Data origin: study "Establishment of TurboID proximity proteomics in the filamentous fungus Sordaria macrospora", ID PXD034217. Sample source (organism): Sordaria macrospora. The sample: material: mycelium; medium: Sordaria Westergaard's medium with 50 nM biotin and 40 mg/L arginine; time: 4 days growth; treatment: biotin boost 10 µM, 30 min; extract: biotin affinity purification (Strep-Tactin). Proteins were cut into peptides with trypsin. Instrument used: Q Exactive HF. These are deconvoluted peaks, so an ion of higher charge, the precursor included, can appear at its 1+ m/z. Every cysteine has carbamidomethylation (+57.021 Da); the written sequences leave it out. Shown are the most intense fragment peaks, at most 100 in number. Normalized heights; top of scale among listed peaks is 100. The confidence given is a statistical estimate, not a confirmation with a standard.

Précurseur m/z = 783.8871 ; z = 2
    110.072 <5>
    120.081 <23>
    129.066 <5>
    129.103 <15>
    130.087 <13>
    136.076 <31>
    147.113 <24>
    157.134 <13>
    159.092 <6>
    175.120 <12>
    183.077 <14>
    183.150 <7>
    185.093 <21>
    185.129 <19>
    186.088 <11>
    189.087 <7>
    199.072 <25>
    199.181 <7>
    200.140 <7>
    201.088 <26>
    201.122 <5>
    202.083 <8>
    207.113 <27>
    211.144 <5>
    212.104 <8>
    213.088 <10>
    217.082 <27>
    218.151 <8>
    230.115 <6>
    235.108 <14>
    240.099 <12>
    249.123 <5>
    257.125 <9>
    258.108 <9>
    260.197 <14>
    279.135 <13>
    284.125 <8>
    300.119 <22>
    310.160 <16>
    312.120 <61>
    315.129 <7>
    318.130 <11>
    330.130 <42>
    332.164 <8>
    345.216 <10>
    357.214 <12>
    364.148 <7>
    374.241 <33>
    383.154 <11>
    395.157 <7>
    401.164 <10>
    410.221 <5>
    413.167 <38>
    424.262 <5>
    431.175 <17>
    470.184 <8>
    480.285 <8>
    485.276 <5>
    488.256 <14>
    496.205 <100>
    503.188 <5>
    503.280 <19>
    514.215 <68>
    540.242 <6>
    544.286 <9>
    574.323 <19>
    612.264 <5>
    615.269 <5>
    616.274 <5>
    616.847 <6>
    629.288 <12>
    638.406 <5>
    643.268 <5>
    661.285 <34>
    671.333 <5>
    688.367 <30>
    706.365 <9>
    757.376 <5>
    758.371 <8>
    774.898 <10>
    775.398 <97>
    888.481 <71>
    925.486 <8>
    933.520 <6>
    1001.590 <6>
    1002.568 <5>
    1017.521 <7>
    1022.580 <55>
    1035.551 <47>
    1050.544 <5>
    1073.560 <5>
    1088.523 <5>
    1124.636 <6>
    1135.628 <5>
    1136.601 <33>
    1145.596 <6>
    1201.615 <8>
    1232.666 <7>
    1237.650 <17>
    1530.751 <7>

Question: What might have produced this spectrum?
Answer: [Acetyl]-ASETTFLSNAENLK
Confidence: 99%
Other candidates: none found

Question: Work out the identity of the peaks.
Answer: 120.08 [F immonium]; 129.10 [y1-H2O]; 130.09 [y1-NH3]; 147.11 [y1]; 183.08 [b2-H2O]; 186.09 [int NA]; 189.09 [int SE-CO]; 199.07 [int SE-H2O]; 201.09 [b2]; 201.12 [int LS]; 202.08 [int SN]; 217.08 [int SE]; 249.12 [int TF]; 260.20 [y2]; 300.12 [int SET-H2O]; 312.12 [b3-H2O]; 315.13 [int NAE]; 318.13 [int SET]; 330.13 [b3]; 357.21 [y3-NH3]; 374.24 [y3]; 413.17 [b4-H2O]; 431.18 [b4]; 485.28 [y4-H2O]; 503.28 [y4]; 514.22 [b5-H2O]; 574.32 [y5]; 661.29 [b6-H2O]; 671.33 [y6-NH3]; 688.37 [y6]; 758.37 [y7-NH3]; 775.40 [y7]; 888.48 [y8]; 1035.55 [y9]; 1136.60 [y10]; 1237.65 [y11]